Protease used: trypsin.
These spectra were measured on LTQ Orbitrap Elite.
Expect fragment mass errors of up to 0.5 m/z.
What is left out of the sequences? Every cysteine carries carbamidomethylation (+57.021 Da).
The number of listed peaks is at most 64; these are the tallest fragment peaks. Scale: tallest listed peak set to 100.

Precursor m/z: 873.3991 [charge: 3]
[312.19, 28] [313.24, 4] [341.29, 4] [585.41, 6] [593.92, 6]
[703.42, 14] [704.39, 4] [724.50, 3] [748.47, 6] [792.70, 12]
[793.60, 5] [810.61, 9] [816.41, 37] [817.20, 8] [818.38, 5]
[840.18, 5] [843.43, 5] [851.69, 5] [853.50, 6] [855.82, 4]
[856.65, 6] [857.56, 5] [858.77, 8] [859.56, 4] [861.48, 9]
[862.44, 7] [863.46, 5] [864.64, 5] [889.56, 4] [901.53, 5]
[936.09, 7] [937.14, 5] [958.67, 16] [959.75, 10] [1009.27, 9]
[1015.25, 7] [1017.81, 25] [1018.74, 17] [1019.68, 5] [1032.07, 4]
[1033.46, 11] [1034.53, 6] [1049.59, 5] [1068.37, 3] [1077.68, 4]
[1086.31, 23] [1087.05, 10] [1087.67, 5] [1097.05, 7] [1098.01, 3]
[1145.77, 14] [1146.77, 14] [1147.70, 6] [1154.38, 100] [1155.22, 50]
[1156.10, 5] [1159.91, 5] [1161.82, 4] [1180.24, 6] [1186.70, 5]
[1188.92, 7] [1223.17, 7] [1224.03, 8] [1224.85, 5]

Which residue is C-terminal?
R, arginine.

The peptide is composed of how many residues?
Number of residues: 23.

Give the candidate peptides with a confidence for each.
TAAGFHYDAVIATNHCADLYDHR
How sure: 99%

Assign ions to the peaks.
312.19  y2
585.41  b6
703.42  y5
704.39  y5 isotope
748.47  b7
792.70  y20 3+
816.41  y21 3+
889.56  y7
936.09  y16 2+
958.67  b18 2+
1017.81  y17 2+
1033.46  b10
1034.53  b10 isotope
1049.59  y8
1086.31  y18 2+
1146.77  b11
1147.70  b11 isotope
1154.38  b21 2+
1186.70  y9

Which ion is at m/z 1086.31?
m/z 1086.31 represents y18 2+, namely the last 18 residues (HYDAVIATNHCADLYDHR), charge 2+.